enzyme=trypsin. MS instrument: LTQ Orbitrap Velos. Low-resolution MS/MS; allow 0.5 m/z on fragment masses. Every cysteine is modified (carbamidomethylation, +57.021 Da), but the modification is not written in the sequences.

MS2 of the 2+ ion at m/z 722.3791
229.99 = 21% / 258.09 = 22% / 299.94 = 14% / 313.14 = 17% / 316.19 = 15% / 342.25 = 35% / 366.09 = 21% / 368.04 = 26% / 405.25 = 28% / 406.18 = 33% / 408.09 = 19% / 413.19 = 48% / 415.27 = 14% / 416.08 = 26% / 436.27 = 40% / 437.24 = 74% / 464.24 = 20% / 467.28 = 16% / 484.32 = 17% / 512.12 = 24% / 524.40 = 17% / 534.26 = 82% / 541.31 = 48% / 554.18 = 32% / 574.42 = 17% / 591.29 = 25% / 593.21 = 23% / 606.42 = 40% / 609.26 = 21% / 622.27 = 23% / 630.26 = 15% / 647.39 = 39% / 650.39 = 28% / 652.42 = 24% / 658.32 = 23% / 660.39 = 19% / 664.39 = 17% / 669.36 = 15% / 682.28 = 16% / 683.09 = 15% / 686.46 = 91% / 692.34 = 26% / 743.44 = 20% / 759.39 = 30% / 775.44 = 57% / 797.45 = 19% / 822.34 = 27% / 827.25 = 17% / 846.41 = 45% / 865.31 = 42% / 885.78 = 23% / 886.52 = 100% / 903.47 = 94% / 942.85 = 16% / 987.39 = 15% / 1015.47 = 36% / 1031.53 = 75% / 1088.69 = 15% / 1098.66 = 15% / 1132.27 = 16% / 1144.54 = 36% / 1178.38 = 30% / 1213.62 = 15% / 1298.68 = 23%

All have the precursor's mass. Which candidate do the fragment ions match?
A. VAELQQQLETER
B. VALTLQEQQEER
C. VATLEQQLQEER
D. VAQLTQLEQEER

Choose A, VAELQQQLETER.

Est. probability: 99%
Fragment annotation: 405.25 -> y3, 413.19 -> b4, 534.26 -> y4, 541.31 -> b5, 647.39 -> y5, 652.42 -> b6-NH3, 669.36 -> b6, 775.44 -> y6, 797.45 -> b7, 903.47 -> y7, 1031.53 -> y8, 1144.54 -> y9